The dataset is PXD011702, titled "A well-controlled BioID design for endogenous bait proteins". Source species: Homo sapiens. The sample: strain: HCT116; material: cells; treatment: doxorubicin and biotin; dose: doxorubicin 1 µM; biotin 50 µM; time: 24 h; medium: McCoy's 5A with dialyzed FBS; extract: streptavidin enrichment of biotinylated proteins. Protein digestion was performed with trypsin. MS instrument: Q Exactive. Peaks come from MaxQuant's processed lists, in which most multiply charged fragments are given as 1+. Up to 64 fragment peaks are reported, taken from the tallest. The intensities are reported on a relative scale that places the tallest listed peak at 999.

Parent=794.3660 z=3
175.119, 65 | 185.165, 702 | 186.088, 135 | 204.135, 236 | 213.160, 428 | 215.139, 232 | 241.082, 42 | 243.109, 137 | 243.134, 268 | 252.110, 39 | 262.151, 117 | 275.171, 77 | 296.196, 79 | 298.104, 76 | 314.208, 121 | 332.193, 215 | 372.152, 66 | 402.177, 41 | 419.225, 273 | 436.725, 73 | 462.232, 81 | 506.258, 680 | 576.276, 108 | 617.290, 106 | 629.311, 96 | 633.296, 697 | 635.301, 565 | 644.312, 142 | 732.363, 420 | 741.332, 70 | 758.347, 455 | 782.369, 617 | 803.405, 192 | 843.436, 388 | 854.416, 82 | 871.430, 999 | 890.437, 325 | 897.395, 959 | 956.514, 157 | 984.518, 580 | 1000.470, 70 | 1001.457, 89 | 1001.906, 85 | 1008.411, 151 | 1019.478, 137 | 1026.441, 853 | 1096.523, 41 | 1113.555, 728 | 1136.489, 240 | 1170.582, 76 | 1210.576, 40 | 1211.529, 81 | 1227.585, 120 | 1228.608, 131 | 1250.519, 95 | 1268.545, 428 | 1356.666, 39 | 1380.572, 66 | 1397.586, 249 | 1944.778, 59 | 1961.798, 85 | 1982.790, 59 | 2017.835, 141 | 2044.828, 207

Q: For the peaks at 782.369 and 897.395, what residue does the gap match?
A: The peaks are 115.026 apart, matching aspartate (D) with residue mass 115.027.

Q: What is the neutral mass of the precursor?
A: A neutral mass of 2380.076 Da follows from (m/z − 1.00728) × 3.

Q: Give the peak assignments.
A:
* 186.088 = internal GQ
* 204.135 = y2
* 215.139 = a2
* 243.109 = internal GGQ
* 243.134 = b2
* 252.110 = internal HN
* 275.171 = y3
* 332.193 = y4
* 372.152 = internal EGGQ
* 402.177 = internal TYH
* 419.225 = y5
* 506.258 = y6
* 617.290 = y7-H2O
* 635.301 = y7
* 644.312 = b5
* 758.347 = b6
* 782.369 = y8
* 843.436 = a7
* 871.430 = b7
* 897.395 = y9
* 984.518 = b8
* 1026.441 = y10
* 1096.523 = b9-NH3
* 1113.555 = b9
* 1136.489 = y11-H2O
* 1170.582 = b10
* 1210.576 = b11-NH3
* 1211.529 = y12
* 1250.519 = y13-H2O
* 1268.545 = y13
* 1380.572 = y14-NH3
* 1397.586 = y14

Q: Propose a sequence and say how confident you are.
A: IETYHNLLEGGQEDFESSGAGK
Reliability: 99%

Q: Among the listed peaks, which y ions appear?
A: y2, y3, y4, y5, y6, y7, y8, y9, y10, y12, y13 and y14.

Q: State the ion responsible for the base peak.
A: The ion observed at m/z 871.430 is b7. It represents the first 7 residues (IETYHNL), charge 1+.

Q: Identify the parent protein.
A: Keratin, type I cytoskeletal 9 (KRT9, P35527), residues 451 to 472.